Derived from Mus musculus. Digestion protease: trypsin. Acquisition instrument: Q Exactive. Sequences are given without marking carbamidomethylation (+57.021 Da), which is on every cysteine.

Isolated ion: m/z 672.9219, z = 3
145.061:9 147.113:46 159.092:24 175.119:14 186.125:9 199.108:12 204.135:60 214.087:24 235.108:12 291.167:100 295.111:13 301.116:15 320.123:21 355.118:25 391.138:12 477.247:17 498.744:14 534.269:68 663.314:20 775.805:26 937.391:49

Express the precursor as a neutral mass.
Neutral mass = 3 × (m/z − 1.00728) = 2015.744 Da.

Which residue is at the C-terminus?
K, that is, lysine.

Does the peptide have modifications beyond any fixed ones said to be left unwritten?
Reportable modification: yes; oxidation on M4.

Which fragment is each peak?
{"147.113": "y1 +K", "204.135": "y2 +G", "291.167": "y3 +S", "477.247": "y4 +W", "534.269": "y5 +G", "663.314": "y6 +E", "937.391": "y8 +CN", "775.805": "y13++", "320.123": "b3 +GDF", "186.125": "y2-H2O", "145.061": "a2", "295.111": "internal FM(+15.99)", "301.116": "internal NEG", "355.118": "internal CGH", "159.092": "imm. W"}

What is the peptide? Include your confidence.
GDFM(+15.99)CGHCVCNEGWSGK (prob. 99%)

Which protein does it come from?
Integrin beta-4 (Itgb4, A2A863), residues 474 to 490.